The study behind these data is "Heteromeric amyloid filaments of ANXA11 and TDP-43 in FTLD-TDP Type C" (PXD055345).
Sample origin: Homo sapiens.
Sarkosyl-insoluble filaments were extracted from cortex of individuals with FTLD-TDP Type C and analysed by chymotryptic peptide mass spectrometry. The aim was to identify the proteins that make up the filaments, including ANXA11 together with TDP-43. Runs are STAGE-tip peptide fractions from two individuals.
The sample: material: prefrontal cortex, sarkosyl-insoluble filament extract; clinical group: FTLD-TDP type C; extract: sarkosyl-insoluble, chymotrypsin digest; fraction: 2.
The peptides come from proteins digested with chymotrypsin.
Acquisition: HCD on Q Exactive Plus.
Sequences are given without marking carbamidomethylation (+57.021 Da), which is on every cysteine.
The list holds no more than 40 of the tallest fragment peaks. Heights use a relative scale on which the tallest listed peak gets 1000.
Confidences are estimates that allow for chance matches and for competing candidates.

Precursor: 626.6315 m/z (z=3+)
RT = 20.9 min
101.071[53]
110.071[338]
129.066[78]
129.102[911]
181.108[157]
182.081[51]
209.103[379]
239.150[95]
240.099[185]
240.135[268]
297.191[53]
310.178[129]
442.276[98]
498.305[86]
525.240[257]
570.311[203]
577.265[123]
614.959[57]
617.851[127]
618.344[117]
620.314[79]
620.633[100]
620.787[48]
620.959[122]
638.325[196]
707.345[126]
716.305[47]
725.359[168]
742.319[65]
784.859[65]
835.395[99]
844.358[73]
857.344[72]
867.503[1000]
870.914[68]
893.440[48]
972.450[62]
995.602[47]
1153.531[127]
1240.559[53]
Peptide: HATSGALSPAKDCGSQKY - 99%
Modified residues: only the fixed ones; Chemical formula: C78H124N24O28S; Error: -0.6 ppm; Explained intensity: 48%; Bond coverage: 10 of 17; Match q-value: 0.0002; Taxon: Homo sapiens; Neutral mass: 1876.873 Da
Matched peaks:
y1: 182.081
y2: 310.178
y6: 742.319
y7: 857.344
y10: 1153.531
y10++: 577.265
y11: 1240.559
y11++: 620.787
y16++: 835.395
y17++: 870.914
b2: 209.103
b6: 525.240
b7: 638.325
b8: 725.359
b10: 893.440
b16++: 784.859
b7-H2O: 620.314
b8-H2O: 707.345
a2: 181.108
parent-H2O+++: 620.633
parent-NH3+++: 620.959
GA internal: 129.066
PAK internal: 297.191
imm. Q: 101.071
imm. H: 110.071